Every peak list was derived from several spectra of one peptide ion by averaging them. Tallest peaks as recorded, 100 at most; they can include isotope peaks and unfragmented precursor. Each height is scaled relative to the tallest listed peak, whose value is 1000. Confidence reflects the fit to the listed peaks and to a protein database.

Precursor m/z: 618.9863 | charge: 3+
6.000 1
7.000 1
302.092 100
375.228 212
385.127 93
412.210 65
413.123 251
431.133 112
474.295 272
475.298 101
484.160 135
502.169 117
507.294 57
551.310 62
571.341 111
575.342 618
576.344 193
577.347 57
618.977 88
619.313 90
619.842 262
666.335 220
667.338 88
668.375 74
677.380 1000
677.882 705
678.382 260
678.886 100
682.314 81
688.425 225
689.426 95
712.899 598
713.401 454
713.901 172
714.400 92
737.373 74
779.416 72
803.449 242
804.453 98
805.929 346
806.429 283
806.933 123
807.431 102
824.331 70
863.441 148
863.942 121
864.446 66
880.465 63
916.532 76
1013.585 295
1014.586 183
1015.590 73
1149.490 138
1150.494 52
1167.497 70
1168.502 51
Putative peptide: EDGEAPDKPLDITVISR [0.99]
Modified residues: none
Formula: C79H131N21O30
Monoisotopic mass: 1853.9371 Da
Bonds covered: 13 of 16
Peak annotations: 302.092 b3, 375.228 y3, 412.210 int APDK, 413.123 b4-18, 431.133 b4, 474.295 y4, 475.298 y4 13C, 484.160 b5-18, 502.169 b5, 507.294 y9^2+, 551.310 int PDKPL, 571.341 y10^2+, 575.342 y5, 576.344 y5 13C, 577.347 y5 13C2, 618.977 p^3+, 619.313 p^3+ 13C, 666.335 int PDKPLD, 667.338 int PDKPLD 13C, 668.375 y12-18^2+, 677.380 y12^2+, 677.882 y12^2+ 13C, 678.382 y12^2+ 13C2, 678.886 y12^2+ 13C3, 682.314 b13-18^2+, 688.425 y6, 689.426 y6 13C, 712.899 y13^2+, 713.401 y13^2+ 13C, 713.901 y13^2+ 13C2, 714.400 y13^2+ 13C3, 803.449 y7, 804.453 y7 13C, 805.929 y15^2+, 806.429 y15^2+ 13C, 806.933 y15^2+ 13C2, 807.431 y15^2+ 13C3, 824.331 b8-18, 863.441 y16^2+, 863.942 y16^2+ 13C, 864.446 y16^2+ 13C2, 916.532 y8, 1013.585 y9, 1014.586 y9 13C, 1015.590 y9 13C2, 1149.490 b11-18, 1150.494 b11-18 13C, 1167.497 b11, 1168.502 b11 13C

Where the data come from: Sample species: Zea mays. The method of fragmentation was CID.